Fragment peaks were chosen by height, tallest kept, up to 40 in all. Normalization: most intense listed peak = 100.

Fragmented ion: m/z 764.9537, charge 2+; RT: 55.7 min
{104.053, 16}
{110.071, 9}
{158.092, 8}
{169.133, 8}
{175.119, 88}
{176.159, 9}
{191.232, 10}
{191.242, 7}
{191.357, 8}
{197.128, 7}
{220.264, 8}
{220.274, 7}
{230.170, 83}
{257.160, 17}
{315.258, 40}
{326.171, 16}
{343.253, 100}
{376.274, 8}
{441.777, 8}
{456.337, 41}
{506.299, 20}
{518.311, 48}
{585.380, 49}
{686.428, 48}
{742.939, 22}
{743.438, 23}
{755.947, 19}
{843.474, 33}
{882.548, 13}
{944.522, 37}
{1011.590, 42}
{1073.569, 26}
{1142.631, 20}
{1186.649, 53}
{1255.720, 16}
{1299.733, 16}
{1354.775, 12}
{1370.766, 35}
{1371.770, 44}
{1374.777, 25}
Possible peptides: {"(tmt)-LLETPVEMLVR": "confident, 99%"}
Elemental formula: C66[13C]4H122N15[15N]O19S
Calculated monoisotopic mass: 1527.8897 Da
Precursor error: +2.0 ppm
Matched intensity: 76%
Backbone bonds with an ion: 9 of 10
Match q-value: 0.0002
Protein match: Flagellar motor switch protein FliM (fliM, A0A6P1ZF05)
Protein's organism: Oceanidesulfovibrio marinus
Observed mass: 1527.893 Da
Residues whose order the peaks leave open: P5-V6
Assignments:
{104.053, 16} Imm-M
{110.071, 9} ?
{158.092, 8} y1-17
{169.133, 8} internal PV-28
{175.119, 88} y1
{176.159, 9} ?
{191.232, 10} ?
{191.242, 7} ?
{191.357, 8} ?
{197.128, 7} internal PV
{220.264, 8} ?
{220.274, 7} ?
{230.170, 83} whole tag
{257.160, 17} y2-17
{315.258, 40} a1
{326.171, 16} internal PVE
{343.253, 100} b1
{376.274, 8} ?
{441.777, 8} ?
{456.337, 41} b2
{506.299, 20} ?
{518.311, 48} y4
{585.380, 49} b3
{686.428, 48} b4
{742.939, 22} ?
{743.438, 23} ?
{755.947, 19} precursor-18^2+
{843.474, 33} y7
{882.548, 13} b6
{944.522, 37} y8
{1011.590, 42} b7
{1073.569, 26} y9
{1142.631, 20} b8
{1186.649, 53} y10
{1255.720, 16} b9
{1299.733, 16} ?
{1354.775, 12} b10
{1370.766, 35} ?
{1371.770, 44} ?
{1374.777, 25} ?

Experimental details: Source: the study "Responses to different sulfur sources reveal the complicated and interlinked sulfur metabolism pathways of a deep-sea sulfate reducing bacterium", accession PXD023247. The specimen is from Oceanidesulfovibrio marinus. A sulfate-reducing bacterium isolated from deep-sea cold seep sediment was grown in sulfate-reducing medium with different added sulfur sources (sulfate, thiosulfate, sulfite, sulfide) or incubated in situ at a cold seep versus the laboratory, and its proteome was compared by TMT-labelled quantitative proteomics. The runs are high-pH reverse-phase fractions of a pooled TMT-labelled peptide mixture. Conditions of this sample: run type: fraction series; strain: CS1; material: cells. Proteolysis was carried out with trypsin. Instrument: Q Exactive Plus, HCD.